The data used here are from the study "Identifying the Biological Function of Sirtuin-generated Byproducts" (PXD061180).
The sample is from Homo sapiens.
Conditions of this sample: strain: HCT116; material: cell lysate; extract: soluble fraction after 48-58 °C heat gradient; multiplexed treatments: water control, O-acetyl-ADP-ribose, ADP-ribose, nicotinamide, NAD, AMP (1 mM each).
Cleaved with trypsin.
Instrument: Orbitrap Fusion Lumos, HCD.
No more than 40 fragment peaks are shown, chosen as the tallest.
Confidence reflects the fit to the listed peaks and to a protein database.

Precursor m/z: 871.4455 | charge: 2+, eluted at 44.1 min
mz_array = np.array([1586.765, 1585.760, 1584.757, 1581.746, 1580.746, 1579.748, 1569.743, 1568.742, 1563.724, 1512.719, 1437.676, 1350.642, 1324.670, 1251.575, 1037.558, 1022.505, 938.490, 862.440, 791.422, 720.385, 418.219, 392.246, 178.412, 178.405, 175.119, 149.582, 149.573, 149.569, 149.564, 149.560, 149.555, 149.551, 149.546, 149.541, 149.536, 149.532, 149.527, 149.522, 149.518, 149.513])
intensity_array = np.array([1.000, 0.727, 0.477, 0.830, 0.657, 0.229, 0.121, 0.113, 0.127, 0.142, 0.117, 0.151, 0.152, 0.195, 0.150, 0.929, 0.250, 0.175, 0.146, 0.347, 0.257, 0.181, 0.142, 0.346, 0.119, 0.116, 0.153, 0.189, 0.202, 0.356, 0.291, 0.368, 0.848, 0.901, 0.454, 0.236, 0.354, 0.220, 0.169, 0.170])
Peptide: (+304.21)-SVNDAFVTGEWGR, almost certain
Mods: a TMTpro tag on the N-terminus; Chemical formula: C71[13C]7H117N19[15N]2O24; Mass error: +0.5 ppm; Backbone bonds with an ion: 8 of 12; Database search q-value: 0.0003; Source protein: Peroxiredoxin-5, mitochondrial (PRDX5, P30044); Protein positions: 127-139; Neutral mass: 1740.876 Da; Termini: one end was not made by the enzyme
Marked peaks:
  175.119 y1
  392.246 b1
  418.219 y3
  720.385 b4
  791.422 b5
  862.440 parent-18^2
  938.490 b6
  1022.505 y9
  1037.558 b7
  1251.575 y11
  1324.670 b10
  1350.642 y12